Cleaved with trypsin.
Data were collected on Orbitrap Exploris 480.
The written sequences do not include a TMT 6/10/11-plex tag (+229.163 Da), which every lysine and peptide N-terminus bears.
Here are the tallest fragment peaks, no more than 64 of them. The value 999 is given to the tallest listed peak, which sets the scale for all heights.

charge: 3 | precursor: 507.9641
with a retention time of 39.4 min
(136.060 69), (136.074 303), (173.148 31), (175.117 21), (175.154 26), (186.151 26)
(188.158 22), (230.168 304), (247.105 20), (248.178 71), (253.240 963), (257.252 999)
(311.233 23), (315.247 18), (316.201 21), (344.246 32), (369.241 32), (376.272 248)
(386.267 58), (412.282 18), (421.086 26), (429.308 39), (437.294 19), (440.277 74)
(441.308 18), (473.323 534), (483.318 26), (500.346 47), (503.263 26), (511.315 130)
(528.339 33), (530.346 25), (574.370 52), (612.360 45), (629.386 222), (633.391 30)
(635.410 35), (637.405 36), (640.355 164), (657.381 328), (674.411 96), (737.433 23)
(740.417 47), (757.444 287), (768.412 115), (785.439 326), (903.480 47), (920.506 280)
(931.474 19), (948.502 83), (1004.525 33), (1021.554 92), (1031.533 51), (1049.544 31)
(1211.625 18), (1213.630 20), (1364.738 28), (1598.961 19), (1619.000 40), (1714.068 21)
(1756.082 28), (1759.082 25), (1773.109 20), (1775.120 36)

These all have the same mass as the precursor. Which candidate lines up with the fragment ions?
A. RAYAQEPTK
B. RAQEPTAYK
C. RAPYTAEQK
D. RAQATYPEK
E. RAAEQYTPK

E, RAAEQYTPK. b and y ions matched in the spectrum: 4 for A, 2 for B, 2 for C, 4 for D and 10 for E.

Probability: 99%
Peaks accounted for: imm(Y) (136.074) | cleaved tag (230.168) | y1 (376.272) | b1 (386.267) | a2 (429.308) | b2-NH3 (440.277) | y2 (473.323) | a3 (500.346) | b3-NH3 (511.315) | b3 (528.339) | y3 (574.370) | a4 (629.386) | b4-NH3 (640.355) | b4 (657.381) | y4 (737.433) | a5 (757.444) | b5-NH3 (768.412) | b5 (785.439) | a6 (920.506) | b6-NH3 (931.474) | b6 (948.502) | a7 (1021.554) | b7-H2O (1031.533) | b7 (1049.544)